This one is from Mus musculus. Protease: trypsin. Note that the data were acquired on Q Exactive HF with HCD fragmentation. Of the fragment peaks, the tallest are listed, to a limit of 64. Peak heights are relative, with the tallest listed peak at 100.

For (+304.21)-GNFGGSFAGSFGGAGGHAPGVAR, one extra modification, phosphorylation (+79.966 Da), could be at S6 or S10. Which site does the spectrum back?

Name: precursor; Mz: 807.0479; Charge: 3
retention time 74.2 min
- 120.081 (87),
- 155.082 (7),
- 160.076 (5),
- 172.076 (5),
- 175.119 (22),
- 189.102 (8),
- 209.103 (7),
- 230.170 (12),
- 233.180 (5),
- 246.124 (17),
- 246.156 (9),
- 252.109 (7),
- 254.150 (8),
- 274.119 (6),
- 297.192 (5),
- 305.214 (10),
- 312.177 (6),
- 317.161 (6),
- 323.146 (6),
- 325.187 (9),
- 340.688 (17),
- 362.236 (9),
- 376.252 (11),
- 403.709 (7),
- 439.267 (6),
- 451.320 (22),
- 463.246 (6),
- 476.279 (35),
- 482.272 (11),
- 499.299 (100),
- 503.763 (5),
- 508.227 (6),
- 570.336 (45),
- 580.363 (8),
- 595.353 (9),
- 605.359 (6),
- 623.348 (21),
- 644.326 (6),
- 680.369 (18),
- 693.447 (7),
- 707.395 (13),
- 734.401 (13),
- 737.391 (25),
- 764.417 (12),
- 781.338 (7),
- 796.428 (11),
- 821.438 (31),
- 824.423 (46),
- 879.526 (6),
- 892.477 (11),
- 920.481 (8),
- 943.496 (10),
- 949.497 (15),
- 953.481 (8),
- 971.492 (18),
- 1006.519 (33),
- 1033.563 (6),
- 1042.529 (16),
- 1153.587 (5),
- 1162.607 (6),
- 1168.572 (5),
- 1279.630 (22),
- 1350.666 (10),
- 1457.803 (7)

ion(s): b6 at 824.423, b7 at 971.492 and b8 at 1042.529 | fits: S10 | does not fit: S6. Answer: S10 ((+304.21)-GNFGGSFAGS(+79.97)FGGAGGHAPGVAR).

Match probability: 99%
Peaks accounted for: Imm-F = 120.08 | int. PG = 155.08 | y1 = 175.12 | int. HA = 209.10 | y2 = 246.16 | int. GGH = 252.11 | int. PGV = 254.15 | tag ion = 305.21 | int. AGGH = 323.15 | int. APGV = 325.19 | b1 = 362.24 | b2 = 476.28 | y5-NH3 = 482.27 | y5 = 499.30 | y12 2+ = 503.76 | y6 = 570.34 | a3 = 595.35 | b3 = 623.35 | b4 = 680.37 | y7 = 707.40 | b5 = 737.39 | y8 = 764.42 | a6 = 796.43 | y9 = 821.44 | b6 = 824.42 | y10 = 892.48 | a7 = 943.50 | y11 = 949.50 | b7-H2O = 953.48 | b7 = 971.49 | y12 = 1006.52 | b8 = 1042.53 | y13 = 1153.59 | b10-H3PO4 = 1168.57 | y15-H3PO4 = 1279.63 | y16-H3PO4 = 1350.67